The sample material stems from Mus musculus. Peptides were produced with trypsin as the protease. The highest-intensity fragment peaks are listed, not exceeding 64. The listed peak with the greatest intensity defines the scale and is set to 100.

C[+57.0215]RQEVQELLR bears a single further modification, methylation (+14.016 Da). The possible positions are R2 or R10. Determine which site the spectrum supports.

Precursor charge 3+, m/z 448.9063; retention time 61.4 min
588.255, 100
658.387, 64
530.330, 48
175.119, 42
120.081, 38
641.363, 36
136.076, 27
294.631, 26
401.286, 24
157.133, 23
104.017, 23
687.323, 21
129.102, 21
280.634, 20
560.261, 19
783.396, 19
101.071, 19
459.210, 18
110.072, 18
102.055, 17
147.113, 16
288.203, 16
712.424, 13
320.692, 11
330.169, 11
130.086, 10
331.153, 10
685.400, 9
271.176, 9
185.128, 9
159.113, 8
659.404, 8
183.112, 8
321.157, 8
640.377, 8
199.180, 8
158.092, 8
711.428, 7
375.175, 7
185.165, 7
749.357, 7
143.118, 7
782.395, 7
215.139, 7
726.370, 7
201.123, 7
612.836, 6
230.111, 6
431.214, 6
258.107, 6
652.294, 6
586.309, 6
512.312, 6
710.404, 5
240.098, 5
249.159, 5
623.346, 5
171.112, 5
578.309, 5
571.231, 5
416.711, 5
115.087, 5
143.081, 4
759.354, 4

The site is R2, that is, C[+57.0215]R[+14.0157]QEVQELLR. Judged by y4+ at 530.330, b4+ at 588.255 and y5+ at 658.387, the fit is to R2 and not to R10.

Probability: 0.90
Ions assigned: 101.071 immonium Q, 102.055 immonium E, 158.092 y1-NH3+, 175.119 y1+, 230.111 b3++, 240.098 int QE-H2O, 258.107 int QE, 271.176 y2-NH3+, 288.203 y2+, 294.631 b4++, 320.692 y5-H2O++, 331.153 b2+, 401.286 y3+, 431.214 a3+, 459.210 b3+, 530.330 y4+, 560.261 a4+, 571.231 b4-NH3+, 588.255 b4+, 640.377 y5-H2O+, 641.363 y5-NH3+, 658.387 y5+, 687.323 b5+